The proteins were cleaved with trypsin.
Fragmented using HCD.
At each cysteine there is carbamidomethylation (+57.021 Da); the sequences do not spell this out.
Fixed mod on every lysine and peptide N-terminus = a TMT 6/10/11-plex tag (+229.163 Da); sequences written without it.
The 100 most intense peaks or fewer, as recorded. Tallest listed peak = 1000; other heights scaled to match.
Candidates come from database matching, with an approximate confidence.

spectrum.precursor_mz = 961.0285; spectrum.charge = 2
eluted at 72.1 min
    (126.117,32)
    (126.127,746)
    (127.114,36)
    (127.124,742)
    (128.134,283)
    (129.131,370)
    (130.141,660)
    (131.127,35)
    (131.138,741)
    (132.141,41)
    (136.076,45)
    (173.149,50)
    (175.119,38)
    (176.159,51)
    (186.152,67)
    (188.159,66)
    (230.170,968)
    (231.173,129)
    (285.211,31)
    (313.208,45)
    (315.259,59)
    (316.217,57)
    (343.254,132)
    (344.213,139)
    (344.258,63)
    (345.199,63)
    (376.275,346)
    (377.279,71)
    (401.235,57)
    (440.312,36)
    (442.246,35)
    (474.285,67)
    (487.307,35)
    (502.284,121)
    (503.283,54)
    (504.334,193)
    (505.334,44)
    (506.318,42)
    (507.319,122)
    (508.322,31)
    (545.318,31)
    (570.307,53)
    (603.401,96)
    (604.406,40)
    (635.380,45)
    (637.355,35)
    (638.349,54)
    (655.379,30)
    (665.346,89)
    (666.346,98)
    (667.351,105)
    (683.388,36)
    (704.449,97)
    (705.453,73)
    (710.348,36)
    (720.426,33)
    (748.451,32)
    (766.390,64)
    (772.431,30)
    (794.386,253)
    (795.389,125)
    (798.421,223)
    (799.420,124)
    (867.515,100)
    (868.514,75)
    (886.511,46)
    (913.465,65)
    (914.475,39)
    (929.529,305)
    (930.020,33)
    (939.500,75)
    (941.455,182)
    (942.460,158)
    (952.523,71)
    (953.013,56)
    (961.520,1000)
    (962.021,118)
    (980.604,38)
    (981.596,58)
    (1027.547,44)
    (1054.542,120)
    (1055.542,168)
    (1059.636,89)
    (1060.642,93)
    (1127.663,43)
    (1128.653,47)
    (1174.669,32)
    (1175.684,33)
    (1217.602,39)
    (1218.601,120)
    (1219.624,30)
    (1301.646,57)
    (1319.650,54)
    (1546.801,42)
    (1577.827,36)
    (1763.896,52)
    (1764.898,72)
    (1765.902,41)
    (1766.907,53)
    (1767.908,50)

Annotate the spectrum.
y1 at 376.275 | y2 at 504.334 | y3 at 603.401 | y4 at 704.449 | y5 at 867.515 | y6 at 980.604 | y7 at 1127.663 | y11 at 1577.827 | b1 at 344.213 | b2 at 401.235 | b3 at 502.284 | b4 at 665.346 | b5 at 794.386 | b6 at 941.455 | b7 at 1054.542 | b8 at 1217.602 | y2-NH3 at 487.307 | a1 at 316.217 | a3 at 474.285 | a5 at 766.390 | a6 at 913.465 | immonium Y at 136.076 | whole tag at 230.170 | reporter at 126.117 | reporter at 126.127 | reporter at 127.124 | reporter at 128.134 | reporter at 129.131 | reporter at 130.141 | reporter at 131.138 | reporter isotope at 132.141 | whole tag isotope at 231.173 | y1 isotope at 377.279 | b3 isotope at 503.283 | y2 isotope at 505.334 | y3 isotope at 604.406 | y4 isotope at 705.453 | b5 isotope at 795.389 | y5 isotope at 868.514 | a6 isotope at 914.475 | b6 isotope at 942.460

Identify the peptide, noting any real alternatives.
NGTYEFLYTVQK
Confidence: high, 99%